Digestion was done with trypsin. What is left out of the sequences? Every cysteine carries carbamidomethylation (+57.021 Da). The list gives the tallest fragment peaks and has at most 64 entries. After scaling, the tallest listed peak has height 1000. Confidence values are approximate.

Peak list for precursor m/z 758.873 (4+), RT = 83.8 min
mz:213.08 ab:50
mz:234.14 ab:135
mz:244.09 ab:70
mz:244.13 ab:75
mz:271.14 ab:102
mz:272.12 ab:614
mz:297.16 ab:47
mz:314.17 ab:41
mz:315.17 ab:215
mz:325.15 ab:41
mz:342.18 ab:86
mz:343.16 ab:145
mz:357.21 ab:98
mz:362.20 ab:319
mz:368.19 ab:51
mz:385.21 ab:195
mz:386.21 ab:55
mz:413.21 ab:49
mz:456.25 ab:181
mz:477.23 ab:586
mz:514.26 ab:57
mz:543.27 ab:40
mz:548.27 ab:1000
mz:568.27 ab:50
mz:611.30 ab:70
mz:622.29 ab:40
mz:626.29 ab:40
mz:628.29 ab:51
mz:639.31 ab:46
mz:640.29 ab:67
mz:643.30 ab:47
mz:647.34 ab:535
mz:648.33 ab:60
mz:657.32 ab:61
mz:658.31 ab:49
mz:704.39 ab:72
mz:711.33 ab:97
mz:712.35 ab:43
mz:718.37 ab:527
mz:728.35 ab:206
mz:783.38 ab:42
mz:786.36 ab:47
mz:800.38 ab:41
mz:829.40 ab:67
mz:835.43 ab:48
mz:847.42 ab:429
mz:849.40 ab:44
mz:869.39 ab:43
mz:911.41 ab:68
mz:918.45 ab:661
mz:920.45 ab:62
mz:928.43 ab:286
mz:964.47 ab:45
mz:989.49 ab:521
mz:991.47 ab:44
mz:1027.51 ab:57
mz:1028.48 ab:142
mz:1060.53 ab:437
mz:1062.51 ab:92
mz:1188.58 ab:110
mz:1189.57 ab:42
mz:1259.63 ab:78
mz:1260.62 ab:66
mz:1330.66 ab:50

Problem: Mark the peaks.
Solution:
234.14: y2
244.09: AN[+0.9840]G internal
244.13: a3
271.14: AAQ internal
272.12: b3
314.17: AEI internal
315.17: y7-H2O²⁺
342.18: AAAQ internal
343.16: AAAE internal
357.21: a4
362.20: y4
385.21: b4
456.25: b5
477.23: y5
543.27: b6
548.27: y6
639.31: b7-H2O
640.29: b7-NH3
647.34: y7
657.32: b7
711.33: b8-NH3
718.37: y8
728.35: b8
829.40: y9-H2O
847.42: y9
911.41: b10-NH3
918.45: y10
928.43: b10
989.49: y11
1027.51: b11
1060.53: y12
1188.58: y13
1259.63: y14
1330.66: y15

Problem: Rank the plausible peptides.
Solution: {"AAEIASNAAEVTTETATAAAQAAAEAVAN[+0.9840]GASK": "99%"}

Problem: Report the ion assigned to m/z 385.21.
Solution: Ion b4 is the peak at m/z 385.21: the first 4 residues (AAEI), charge 1+.

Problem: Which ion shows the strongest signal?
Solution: The annotation at m/z 548.27 is y6, which stands for the last 6 residues (ANGASK), charge 1+.

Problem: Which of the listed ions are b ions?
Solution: b3, b4, b5, b6, b7, b8, b10 and b11.